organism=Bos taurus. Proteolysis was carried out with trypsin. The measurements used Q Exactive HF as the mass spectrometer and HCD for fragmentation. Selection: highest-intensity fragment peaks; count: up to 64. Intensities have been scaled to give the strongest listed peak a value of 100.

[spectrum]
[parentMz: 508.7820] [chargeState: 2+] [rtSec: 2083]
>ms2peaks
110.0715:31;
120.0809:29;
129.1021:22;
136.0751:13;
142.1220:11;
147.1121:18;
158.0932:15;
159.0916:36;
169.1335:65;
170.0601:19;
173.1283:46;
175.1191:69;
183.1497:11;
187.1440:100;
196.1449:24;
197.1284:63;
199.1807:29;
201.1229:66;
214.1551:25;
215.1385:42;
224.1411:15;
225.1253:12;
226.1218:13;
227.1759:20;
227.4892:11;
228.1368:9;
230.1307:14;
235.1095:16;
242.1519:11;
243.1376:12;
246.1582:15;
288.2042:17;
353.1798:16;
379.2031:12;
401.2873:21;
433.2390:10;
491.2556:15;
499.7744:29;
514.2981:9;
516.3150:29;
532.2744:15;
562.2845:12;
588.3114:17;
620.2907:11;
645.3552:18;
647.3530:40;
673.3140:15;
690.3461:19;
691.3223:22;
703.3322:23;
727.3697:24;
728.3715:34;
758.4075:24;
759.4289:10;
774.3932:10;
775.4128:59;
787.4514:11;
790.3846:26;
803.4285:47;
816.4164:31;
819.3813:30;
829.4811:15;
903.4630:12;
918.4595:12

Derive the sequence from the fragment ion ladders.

Taking the precursor at m/z 508.7820 with its charge of 2+, we get a neutral mass of 1015.549 Da.

y series read C-terminus first; origin at water plus a proton (19.018):
y1 175.1191: +156.1013 = R
y2 288.2042: +113.0851 = L/I
y3 401.2873: +113.0831 = L/I
y4 516.3150: +115.0277 = D
y5 647.3530: +131.0380 = M
y6 775.4128: +128.0598 = Q
Step from the last y ion to MH+: 241.14 = possibly L/I + Q (order not shown)

That gives [241.14]QMDLLR; these steps do not settle the rest. L = Leu or Ile.

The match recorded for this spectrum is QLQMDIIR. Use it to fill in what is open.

241.14 Da is QL, whose residues add up to 241.143.
Its calculated mass is 1015.548 Da, and the precursor gives 1015.549.

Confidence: very strong
Interpreted peaks: [(158.09, "y1-NH3+"), (175.12, "y1+"), (214.16, "a2+"), (224.14, "b2-H2O+"), (225.13, "b2-NH3+"), (242.15, "b2+"), (288.20, "y2+"), (353.18, "b3-NH3+"), (379.20, "y6-H2O++"), (401.29, "y3+"), (499.77, "parent-H2O++"), (516.32, "y4+"), (647.35, "y5+"), (775.41, "y6+")]